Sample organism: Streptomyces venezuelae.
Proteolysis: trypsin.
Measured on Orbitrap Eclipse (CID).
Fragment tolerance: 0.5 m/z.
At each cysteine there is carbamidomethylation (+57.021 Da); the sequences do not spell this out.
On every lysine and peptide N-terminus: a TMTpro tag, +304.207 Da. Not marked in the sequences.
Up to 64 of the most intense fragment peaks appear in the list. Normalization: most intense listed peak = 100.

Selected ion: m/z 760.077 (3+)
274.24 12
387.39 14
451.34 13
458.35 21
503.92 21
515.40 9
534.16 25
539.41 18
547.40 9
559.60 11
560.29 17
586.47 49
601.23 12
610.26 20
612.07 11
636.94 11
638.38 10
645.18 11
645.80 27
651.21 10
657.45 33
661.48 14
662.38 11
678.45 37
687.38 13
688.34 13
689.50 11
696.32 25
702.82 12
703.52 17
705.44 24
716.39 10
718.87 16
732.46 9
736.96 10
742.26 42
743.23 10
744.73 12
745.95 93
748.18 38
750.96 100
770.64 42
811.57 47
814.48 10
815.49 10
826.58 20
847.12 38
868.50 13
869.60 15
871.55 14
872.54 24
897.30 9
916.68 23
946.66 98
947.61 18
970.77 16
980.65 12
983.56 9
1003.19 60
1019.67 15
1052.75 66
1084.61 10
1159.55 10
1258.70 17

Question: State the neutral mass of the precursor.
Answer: The m/z less the proton mass (1.00728), all multiplied by 3, is 2277.209 Da.

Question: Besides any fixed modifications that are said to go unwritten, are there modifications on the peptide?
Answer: No, none to report.

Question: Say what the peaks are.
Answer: 274.24 = y(2) | 387.39 = y(3) | 458.35 = y(4) | 586.47 = y(5) | 657.45 = y(6) | 687.38 = b(4)-H2O | 705.44 = b(4) | 745.95 = b(13)-H2O++ | 770.64 = y(7) | 811.57 = b(14)++ | 847.12 = b(15)++ | 869.60 = y(8) | 872.54 = y(18)++ | 946.66 = b(17)++ | 970.77 = y(9) | 1003.19 = b(18)++ | 1052.75 = b(19)++

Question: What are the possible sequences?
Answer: DDVAGDGTTTATVLAQALVR, near certain